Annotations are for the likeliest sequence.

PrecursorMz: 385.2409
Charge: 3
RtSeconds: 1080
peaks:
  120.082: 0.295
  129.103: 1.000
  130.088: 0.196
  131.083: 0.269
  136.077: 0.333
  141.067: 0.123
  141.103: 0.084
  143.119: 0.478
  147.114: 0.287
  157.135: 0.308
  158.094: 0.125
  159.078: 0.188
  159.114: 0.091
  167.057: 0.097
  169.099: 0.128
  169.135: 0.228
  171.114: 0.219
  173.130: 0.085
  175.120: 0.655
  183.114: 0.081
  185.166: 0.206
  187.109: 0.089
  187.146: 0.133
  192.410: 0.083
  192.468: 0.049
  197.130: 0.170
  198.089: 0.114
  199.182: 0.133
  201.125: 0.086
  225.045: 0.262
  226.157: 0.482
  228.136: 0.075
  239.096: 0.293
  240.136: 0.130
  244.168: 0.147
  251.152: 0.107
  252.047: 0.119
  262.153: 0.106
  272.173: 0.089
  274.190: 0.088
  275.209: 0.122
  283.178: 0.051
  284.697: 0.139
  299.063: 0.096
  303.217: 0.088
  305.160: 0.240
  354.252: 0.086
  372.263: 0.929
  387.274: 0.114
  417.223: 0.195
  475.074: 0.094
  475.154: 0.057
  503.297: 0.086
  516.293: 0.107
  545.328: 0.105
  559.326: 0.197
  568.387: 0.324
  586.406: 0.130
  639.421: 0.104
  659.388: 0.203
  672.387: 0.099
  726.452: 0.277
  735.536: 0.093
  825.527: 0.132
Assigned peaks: 129.103: y1-H2O; 372.263: y3; 568.387: y5; 147.114: y1; 726.452: y7; 131.083: a2; 130.088: y1-NH3; 159.078: b2; 284.697: y5^2+; 825.527: y8; 141.067: b2-H2O; 275.209: y2; 198.089: b3-H2O; 639.421: y6; 354.252: y3-H2O
Top candidate: GTGIVSAPVPKK
ID confidence: 99%
Theoretical neutral mass: 1152.6867 Da
Mass error: +12.3 ppm
Cleavages seen: 8 of 11
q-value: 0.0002
Protein match: Small ribosomal subunit protein uS5 (RPS2, P15880)
Position in protein: 201-212

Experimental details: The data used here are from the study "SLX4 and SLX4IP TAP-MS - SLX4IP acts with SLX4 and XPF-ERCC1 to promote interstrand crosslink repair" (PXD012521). The sample derives from Homo sapiens. Recorded for this sample: strain: HEK293T; material: cells; genotype: stable expression of C-terminal SFB-tagged SLX4IP; treatment: mitomycin C; dose: 100 ng/ml; time: 24 h; extract: tandem affinity purification (streptavidin and S-protein beads). The digesting enzyme was trypsin. The mass spectrometer used was Q Exactive, with HCD as the fragmentation method.